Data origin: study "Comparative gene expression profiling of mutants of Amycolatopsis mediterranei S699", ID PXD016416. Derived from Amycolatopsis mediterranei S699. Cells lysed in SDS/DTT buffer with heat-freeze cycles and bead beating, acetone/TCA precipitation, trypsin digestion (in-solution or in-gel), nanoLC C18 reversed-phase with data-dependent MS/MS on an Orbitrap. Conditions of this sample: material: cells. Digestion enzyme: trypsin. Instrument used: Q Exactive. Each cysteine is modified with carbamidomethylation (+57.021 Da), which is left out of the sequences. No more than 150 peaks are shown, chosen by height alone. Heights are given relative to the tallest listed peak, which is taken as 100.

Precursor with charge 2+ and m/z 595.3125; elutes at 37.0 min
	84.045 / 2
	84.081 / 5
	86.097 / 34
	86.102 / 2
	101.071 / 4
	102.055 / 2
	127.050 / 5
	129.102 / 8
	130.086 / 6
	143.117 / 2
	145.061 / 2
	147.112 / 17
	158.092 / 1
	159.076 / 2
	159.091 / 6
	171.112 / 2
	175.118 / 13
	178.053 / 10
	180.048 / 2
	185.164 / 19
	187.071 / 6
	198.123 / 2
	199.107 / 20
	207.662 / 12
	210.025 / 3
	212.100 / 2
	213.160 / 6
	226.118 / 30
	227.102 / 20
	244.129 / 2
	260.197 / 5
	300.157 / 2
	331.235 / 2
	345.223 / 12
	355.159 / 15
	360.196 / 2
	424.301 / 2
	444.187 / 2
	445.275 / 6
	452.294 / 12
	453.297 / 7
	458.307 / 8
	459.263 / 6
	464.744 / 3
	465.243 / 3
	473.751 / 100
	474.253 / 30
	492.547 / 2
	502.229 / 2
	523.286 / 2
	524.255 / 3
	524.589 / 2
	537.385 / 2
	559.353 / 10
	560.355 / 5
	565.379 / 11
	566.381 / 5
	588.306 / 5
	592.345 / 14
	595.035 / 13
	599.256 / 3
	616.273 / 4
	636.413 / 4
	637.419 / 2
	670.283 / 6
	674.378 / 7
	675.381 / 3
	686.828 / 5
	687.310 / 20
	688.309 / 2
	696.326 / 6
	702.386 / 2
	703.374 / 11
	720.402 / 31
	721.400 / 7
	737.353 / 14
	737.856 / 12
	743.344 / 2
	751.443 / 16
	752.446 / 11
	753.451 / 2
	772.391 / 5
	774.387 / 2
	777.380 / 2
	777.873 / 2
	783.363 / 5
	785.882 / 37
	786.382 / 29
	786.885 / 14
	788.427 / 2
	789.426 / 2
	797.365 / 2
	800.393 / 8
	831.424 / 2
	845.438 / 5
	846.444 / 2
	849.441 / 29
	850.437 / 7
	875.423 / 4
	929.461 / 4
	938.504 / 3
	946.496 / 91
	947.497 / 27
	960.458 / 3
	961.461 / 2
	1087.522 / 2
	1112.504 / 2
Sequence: GSVPEQFNALK (0.99)
PTMs: none; Molecular formula: C53H84N14O17; Calculated mass: 1188.6139 Da; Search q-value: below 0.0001; Protein match: ATP synthase subunit beta (atpD, A0A9R0UD36); Residues: 28-38; Organism: Amycolatopsis mediterranei; Stretches of unproven order: G1-S2
What each peak is: 147.112 y1 +K, 260.197 y2 +L, 331.235 y3 +A, 445.275 y4 +N, 592.345 y5 +F, 720.402 y6 +Q, 849.441 y7 +E, 946.496 y8 +P, 473.751 y8²⁺, 523.286 y9²⁺ +V, 145.061 b2 +GS, 244.129 b3 +V, 129.102 y1-H2O, 130.086 y1-NH3, 703.374 y6-NH3, 929.461 y8-NH3, 464.744 y8-H2O²⁺, 465.243 y8-NH3²⁺, 127.050 b2-H2O, 226.118 b3-H2O, 199.107 internal-PE-CO, 227.102 internal-PE, 355.159 internal-PEQ, 502.229 internal-PEQF, 616.273 internal-PEQFN, 687.310 internal-PEQFNA, 84.045 immonium E-H2O, 84.081 immonium K-NH3, 86.097 immonium L/I, 101.071 immonium Q, 102.055 immonium E, 474.253 y8²⁺ isotope, 688.309 internal-PEQFNA isotope, 721.400 y6 isotope, 947.497 y8 isotope
Further peaks fit a co-eluting peptide: RPVVIADADGNDTIAVR (3+, m/z 594.65): 175.118 y1, 345.223 y3, 452.294 b4, 458.307 y4, 559.353 y5, 565.379 b5, 636.413 b6, 674.378 y6, 751.443 b7, 788.427 y7